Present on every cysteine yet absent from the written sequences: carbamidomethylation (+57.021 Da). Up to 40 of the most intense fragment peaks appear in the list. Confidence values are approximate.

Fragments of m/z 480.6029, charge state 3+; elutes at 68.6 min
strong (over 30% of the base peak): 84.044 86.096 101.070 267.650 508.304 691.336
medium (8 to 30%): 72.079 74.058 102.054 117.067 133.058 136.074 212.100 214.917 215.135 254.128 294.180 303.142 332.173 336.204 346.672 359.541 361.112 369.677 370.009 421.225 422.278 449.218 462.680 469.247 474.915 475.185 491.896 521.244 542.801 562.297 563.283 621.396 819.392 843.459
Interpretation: YREIEQLTLFK
Reliability: high
Also possible: -
Modifications: none; Molecular formula: C67H106N16O19; Calculated monoisotopic mass: 1438.7820 Da; Matched intensity: 51%; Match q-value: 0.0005; Residues whose order the peaks leave open: Y1-E3, T8-L9, F10-K11
What each peak is: 86.096 imm. L/I, 84.044 imm. E-H2O, 101.070 imm. Q, 691.336 b5, 508.304 y4, 102.054 imm. E, 562.297 b4, 819.392 b6, 621.396 y5, 294.180 y2, 449.218 b3, 136.074 imm. Y, 421.225 a3, 303.142 b2-NH3

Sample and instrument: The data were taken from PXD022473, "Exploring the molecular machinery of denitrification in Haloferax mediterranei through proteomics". Organism(s): Haloferax mediterranei ATCC 33500. Experimental condition: strain: R-4 (ATCC 33500); material: membrane fraction (detergent micelles); genotype: wild type; treatment: anaerobic with 50 mM nitrate (denitrifying); time: 6 days anaerobic incubation; medium: 20% salt water with 0.5% yeast extract; extract: Triton X-100 solubilised membrane proteins; method: reversed-phase peptide LC, positive ESI QTOF, Auto MS/MS. Proteolysis: trypsin. Method used for fragmentation: CID.